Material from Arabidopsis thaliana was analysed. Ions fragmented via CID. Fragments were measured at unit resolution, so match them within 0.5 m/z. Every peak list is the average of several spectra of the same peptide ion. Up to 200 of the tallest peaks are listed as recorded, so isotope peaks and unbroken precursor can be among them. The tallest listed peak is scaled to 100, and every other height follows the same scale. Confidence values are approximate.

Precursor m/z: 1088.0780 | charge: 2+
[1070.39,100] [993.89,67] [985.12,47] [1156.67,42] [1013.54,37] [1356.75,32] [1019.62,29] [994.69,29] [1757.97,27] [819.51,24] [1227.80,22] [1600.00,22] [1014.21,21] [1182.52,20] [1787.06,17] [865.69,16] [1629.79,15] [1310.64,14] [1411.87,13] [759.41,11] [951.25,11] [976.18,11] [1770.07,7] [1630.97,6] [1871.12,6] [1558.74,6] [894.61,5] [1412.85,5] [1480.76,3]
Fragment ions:
- y8, 819.51
- b5, 865.69
- a6, 894.61
- b7, 993.89
- b7 13C, 994.69
- y10, 1019.62
- b8, 1156.67
- y11, 1182.52
- b9, 1227.80
- y13, 1310.64
- b10, 1356.75
- y14, 1411.87
- y14 13C, 1412.85
- y15, 1558.74
- y16, 1629.79
- y16 13C, 1630.97
- y17, 1757.97
- b14-NH3, 1770.07
- b14, 1787.06
Call: [+304.2054]-LQAFTGAYAELESTLSGL
Estimated probability: 0.99
Chemical formula: C91[13C]7H155N22[15N]O32; Calculated monoisotopic mass: 2174.1414 Da; Backbone bonds with an ion: 10 of 17; Species: Arabidopsis thaliana; Order taken from the database: G6-A7, L11-T14, L15-L18